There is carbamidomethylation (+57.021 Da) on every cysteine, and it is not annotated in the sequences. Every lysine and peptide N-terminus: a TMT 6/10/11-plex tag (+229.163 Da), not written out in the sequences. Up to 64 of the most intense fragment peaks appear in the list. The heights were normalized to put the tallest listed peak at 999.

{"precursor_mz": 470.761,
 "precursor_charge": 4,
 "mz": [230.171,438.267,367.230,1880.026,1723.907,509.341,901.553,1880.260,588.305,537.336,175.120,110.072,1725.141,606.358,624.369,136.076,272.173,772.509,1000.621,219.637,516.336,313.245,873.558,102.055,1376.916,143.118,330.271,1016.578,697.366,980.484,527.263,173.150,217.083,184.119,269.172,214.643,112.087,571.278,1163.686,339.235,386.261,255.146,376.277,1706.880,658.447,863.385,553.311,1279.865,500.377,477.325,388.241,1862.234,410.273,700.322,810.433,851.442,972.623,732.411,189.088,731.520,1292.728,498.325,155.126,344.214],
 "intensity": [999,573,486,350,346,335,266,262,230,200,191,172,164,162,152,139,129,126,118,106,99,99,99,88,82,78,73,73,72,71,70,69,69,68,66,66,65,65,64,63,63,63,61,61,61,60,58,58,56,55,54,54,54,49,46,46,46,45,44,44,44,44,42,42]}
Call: NAKEVYECRPR (0.99)
Mods: only the fixed ones; Intensity explained: 40%; Bond coverage: 9 of 10; From protein: PMS1 protein homolog 1 (PMS1, P54277); Position in protein: 861-871; Protein's organism: Homo sapiens; Precursor neutral mass: 1879.015 Da
Peak labels: 102.055: immonium E, 112.087: immonium R-NH3, 136.076: immonium Y, 175.120: y1, 214.643: y3++, 230.171: cleaved tag, 255.146: y2-NH3, 272.173: y2, 344.214: b1, 571.278: y4-NH3, 588.305: y4, 700.322: y5-NH3, 772.509: b3, 863.385: y6-NH3, 873.558: a4, 901.553: b4, 972.623: a5, 1000.621: b5, 1163.686: b6, 1292.728: b7, 1880.026: prec

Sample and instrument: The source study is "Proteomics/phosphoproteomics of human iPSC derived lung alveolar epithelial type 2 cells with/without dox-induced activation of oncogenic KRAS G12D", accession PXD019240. The sample is from Homo sapiens. Experimental condition: strain: iPSC line with NKX2-1 GFP and SFTPC tdTomato reporters; material: iPSC-derived alveolar epithelial type 2 cells; genotype: doxycycline-inducible KRAS G12D in AAVS1; extract: whole proteome; tmt mix: doxycycline vs vehicle. Digested with trypsin. What were the spectra measured on? Q Exactive HF-X. Note that fragments of known charge are reported as if singly charged.